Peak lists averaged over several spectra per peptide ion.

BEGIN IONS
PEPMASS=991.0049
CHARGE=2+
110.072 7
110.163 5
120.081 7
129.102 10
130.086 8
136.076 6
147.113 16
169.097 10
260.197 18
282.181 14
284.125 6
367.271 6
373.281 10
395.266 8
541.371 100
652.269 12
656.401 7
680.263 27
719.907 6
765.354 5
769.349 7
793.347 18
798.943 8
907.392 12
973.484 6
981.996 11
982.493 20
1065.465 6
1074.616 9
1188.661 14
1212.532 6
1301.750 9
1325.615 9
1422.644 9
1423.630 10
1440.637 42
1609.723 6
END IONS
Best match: Q(pyro)GTDTGHLNGTFLDPALIK
ID confidence: 0.99
Modified residues: cyclisation to pyroglutamate on Q1
Calculated monoisotopic mass: 1979.9953 Da
Matched intensity: 94%
Peak labels: y5 (541.371); b14 (1440.637); b7 (680.263); precursor-NH3 2+ (982.493); y2 (260.197); b8 (793.347); y1 (147.113); y11 (1188.661); internal PAL (282.181); a7 (652.269); b9 (907.392); precursor-H2O 2+ (981.996); y1-H2O (129.102); internal PA (169.097); b14-H2O isotope (1423.630); y3 (373.281); y10 (1074.616); b14-H2O (1422.644); y12 (1301.750); b13 (1325.615); y15 2+ (798.943); internal PALI (395.266); y1-NH3 (130.086); imm(H) (110.072); y6 (656.401); b15 2+ (769.349); imm(F) (120.081); b12 (1212.532); b11 (1065.465); y13 2+ (719.907); internal DPA (284.125); a8 (765.354)

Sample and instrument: Source species: Escherichia coli. Fragmented by HCD.